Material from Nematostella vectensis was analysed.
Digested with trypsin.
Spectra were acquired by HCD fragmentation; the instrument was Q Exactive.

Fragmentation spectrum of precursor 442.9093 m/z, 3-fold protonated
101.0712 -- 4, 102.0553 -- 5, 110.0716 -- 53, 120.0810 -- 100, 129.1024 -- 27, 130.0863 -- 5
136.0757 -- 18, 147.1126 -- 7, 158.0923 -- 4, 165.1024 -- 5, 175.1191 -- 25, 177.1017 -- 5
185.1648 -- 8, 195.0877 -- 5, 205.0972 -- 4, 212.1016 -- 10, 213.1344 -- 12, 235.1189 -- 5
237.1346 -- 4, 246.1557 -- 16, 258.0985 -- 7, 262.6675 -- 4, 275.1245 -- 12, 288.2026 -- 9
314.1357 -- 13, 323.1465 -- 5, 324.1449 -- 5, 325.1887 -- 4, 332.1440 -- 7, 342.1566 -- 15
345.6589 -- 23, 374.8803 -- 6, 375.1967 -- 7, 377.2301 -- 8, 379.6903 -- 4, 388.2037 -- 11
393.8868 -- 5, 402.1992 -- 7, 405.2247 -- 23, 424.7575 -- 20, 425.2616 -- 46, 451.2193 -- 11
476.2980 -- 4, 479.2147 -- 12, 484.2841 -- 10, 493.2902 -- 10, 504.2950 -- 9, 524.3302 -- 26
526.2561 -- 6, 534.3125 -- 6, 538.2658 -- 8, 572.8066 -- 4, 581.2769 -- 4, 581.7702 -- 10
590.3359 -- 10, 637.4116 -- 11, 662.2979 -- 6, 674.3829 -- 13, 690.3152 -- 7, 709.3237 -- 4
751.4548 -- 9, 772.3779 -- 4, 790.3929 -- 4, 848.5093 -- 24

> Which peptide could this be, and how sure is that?
FGHHPNIVHLR (prob. 99%)

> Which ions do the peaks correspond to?
imm. H = 110.0716, imm. F = 120.0810, y_1-NH3 = 158.0923, y_1 = 175.1191, a_2 = 177.1017, internal-GH = 195.0877, b_2 = 205.0972, internal-PN = 212.1016, y_3^2 = 213.1344, internal-HP = 235.1189, internal-VH = 237.1346, y_4^2 = 262.6675, internal-HH = 275.1245, y_2 = 288.2026, b_3-H2O = 324.1449, internal-PNI = 325.1887, internal-GHH = 332.1440, b_3 = 342.1566, b_6^2 = 345.6589, y_9^3 = 374.8803, y_10^3 = 393.8868, b_7^2 = 402.1992, y_7^2 = 424.7575, y_3 = 425.2616, a_4 = 451.2193, b_4 = 479.2147, y_8^2 = 493.2902, y_4 = 524.3302, y_10^2 = 590.3359, y_5 = 637.4116, b_6 = 690.3152, y_6 = 751.4548, y_7 = 848.5093